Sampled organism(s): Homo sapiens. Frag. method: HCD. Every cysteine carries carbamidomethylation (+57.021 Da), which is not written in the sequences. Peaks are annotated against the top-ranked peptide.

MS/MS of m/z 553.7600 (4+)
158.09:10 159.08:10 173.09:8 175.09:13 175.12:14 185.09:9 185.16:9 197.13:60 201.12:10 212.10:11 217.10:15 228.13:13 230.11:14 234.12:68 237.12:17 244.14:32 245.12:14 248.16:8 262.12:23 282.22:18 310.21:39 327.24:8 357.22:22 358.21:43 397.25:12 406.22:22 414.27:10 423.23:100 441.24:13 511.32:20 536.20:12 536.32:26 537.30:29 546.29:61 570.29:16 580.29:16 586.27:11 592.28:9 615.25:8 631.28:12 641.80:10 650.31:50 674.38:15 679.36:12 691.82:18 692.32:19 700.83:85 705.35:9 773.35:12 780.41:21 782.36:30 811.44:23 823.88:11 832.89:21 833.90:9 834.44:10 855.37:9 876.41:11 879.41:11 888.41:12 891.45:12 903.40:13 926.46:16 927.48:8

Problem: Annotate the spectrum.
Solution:
y_12^2: 700.83
a_2: 234.12
y_5: 546.29
y_11^2: 650.31
y_13^2: 782.36
y_7: 811.44
b_2: 262.12
y_7^2: 406.22
y_14^2: 832.89
y_12-NH3^2: 692.32
y_12-H2O^2: 691.82
y_10^2: 570.29
y_8: 926.46
y_6: 674.38
internal-TQ: 230.11
y_13-H2O^2: 773.35
y_15-NH3^2: 888.41
b_6-H2O: 631.28
internal-TQ-H2O: 212.10
y_14-H2O^2: 823.88
internal-GT: 159.08
y_11-NH3^2: 641.80
internal-PS: 185.09
y_2: 248.16
y_3-NH3^2: 173.09

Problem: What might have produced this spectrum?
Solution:
1) NFGTQTYTCNVDHKPSNTK - 0.99

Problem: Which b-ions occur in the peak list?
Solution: b2.

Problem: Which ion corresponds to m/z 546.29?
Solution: Ion y_5 is the peak at m/z 546.29: the last 5 residues (PSNTK), charge 1+.

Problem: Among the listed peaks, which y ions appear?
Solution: y2, y5, y6, y7, y8, y10, y11, y12, y13 and y14.

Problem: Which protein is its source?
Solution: Immunoglobulin heavy constant gamma 2 (IGHG2, P01859), residues 75 to 93.